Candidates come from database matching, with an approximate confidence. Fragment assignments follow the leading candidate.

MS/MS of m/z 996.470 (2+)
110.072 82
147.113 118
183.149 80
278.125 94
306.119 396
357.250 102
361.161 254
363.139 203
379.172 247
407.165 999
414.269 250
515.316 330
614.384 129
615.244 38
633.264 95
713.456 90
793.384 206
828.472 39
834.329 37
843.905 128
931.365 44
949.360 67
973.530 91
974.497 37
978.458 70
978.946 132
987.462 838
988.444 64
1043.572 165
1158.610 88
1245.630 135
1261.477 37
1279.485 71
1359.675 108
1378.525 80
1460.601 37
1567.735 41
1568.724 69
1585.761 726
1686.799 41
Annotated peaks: 147.113 y1 +K | 357.250 y3 +PI | 414.269 y4 +G | 515.316 y5 +T | 614.384 y6 +V | 713.456 y7 +V | 828.472 y8 +D | 1043.572 y10 +SQ | 1158.610 y11 +D | 1245.630 y12 +S | 1359.675 y13 +N | 1585.761 y15 +PE | 793.384 y15++ | 1686.799 y16 +T | 843.905 y16++ | 306.119 b3 +[-17.0265]-QGH | 407.165 b4 +T | 633.264 b6 +PE | 834.329 b8 +NS | 949.360 b9 +D | 1279.485 b12 +SQD | 1378.525 b13 +V | 1567.735 y15-H2O | 1568.724 y15-NH3 | 615.244 b6-H2O | 931.365 b9-H2O | 1261.477 b12-H2O | 1460.601 b14-NH3 | 278.125 a3 | 379.172 a4 | 987.462 prec-H2O++ | 110.072 imm(H)
Interpretation: [-17.0265]-QGHTPENSDSQDVVTGPIK - 99%
Molecular formula: C83H130N24O33
Explained intensity: 86%
Protein match: Poly [ADP-ribose] polymerase (DDB_G0289141, Q54HY5)
Neutral mass: 1990.925 Da
Order not shown by the fragments: Q1-H3, P5-E6, S10-Q11, P17-I18

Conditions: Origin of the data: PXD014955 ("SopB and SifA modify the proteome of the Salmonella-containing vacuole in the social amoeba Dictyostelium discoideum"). Species listed for the study: Dictyostelium discoideum and Salmonella enterica subsp. enterica serovar Typhimurium str. 14028S. Recorded for this sample: fraction: gel slice 1. Enzymatic digestion was performed using trypsin. How were the spectra acquired? On Q Exactive, using HCD.